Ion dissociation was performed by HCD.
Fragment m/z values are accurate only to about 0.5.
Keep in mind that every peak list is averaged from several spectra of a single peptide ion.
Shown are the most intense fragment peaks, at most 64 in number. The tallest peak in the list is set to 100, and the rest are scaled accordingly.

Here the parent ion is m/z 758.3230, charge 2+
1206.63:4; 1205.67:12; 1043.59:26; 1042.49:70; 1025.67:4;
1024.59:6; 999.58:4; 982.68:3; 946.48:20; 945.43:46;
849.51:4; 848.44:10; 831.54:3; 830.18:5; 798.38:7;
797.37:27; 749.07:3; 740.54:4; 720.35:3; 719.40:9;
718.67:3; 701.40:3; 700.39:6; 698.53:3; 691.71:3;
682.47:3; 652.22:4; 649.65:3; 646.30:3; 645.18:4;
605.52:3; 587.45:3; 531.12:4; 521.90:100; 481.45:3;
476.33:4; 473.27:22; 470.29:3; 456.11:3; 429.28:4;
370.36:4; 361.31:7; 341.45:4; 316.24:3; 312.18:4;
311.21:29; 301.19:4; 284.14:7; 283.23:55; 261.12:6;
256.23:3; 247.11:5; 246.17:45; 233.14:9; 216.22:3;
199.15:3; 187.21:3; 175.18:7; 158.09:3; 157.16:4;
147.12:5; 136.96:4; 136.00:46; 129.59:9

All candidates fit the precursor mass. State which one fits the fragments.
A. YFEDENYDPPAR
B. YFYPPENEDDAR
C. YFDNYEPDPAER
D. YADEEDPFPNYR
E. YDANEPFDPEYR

Choose B, YFYPPENEDDAR. A count of matched b and y ions gives 7 for A, 14 for B, 4 for C, 1 for D and 1 for E.

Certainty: very high
Assignments: y_9++ (521.90), y_9 (1042.49), a_2 (283.23), y_8 (945.43), y_2 (246.17), b_2 (311.21), b_6 (797.37), y_9 isotope (1043.59), y_8++ (473.27), y_8 isotope (946.48), y_10 (1205.67), y_7 (848.44), y_6 (719.40), y_3 (361.31), b_6 isotope (798.38), y_1 (175.18), y_9-H2O (1024.59), y_4 (476.33), y_9-H2O isotope (1025.67), y_10 isotope (1206.63), y_7 isotope (849.51), y_1-H2O (157.16), y_6 isotope (720.35)